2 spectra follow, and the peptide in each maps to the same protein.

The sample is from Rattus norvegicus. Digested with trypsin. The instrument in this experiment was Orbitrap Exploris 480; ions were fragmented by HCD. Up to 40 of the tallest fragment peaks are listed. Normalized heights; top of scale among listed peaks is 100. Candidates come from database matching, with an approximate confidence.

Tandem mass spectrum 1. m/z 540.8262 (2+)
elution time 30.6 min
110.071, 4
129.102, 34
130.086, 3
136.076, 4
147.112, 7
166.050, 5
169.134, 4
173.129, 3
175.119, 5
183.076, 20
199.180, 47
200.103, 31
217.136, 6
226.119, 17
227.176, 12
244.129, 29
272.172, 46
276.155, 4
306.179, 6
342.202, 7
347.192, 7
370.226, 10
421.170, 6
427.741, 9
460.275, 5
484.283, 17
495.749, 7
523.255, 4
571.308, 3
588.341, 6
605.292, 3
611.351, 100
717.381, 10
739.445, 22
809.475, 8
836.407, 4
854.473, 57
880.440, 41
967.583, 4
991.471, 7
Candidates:
- IIDKPIEPR (very high, 99%)
Labelled peaks: y5 at 611.351 | y7 at 854.473 | a2 at 199.180 | y2 at 272.172 | internal-DK at 244.129 | y6 at 739.445 | y8^2 at 484.283 | b2 at 227.176 | y6^2 at 370.226 | y7^2 at 427.741 | b7 at 809.475 | b3 at 342.202 | y5^2 at 306.179 | y1 at 175.119

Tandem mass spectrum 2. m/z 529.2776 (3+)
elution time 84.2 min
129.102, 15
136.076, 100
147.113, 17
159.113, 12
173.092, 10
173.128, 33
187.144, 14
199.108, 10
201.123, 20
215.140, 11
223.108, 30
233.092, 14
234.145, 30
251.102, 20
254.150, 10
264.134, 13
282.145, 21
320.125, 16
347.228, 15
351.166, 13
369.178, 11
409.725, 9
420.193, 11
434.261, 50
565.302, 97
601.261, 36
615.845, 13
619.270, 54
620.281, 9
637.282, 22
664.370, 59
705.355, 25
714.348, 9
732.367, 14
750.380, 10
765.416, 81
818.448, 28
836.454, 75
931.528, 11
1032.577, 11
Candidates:
- YSSPTTIATVMSLSK (very high, 99%)
Labelled peaks: immonium Y at 136.076 | y5 at 565.302 | y7 at 765.416 | y8 at 836.454 | y6 at 664.370 | b6-H2O at 619.270 | y4 at 434.261 | internal-TV-CO at 173.128 | y2 at 234.145 | a2 at 223.108 | y8-H2O at 818.448 | b6 at 637.282 | b2 at 251.102 | internal-TV at 201.123 | y1 at 147.113 | b3-H2O at 320.125 | y1-H2O at 129.102 | y3 at 347.228 | internal-TI-CO at 187.144 | b2-H2O at 233.092 | y12-H2O^2 at 615.845 | internal-TI at 215.140 | y9-H2O at 931.528 | y10-H2O at 1032.577 | internal-AT at 173.092 | internal-PT at 199.108 | y8-H2O^2 at 409.725

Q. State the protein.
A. Peroxisomal bifunctional enzyme (Ehhadh, P07896).

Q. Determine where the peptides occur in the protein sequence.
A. IIDKPIEPR (187-195), YSSPTTIATVMSLSK (449-463).

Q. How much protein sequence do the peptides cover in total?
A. That is 24 of 722 residues, so 3%.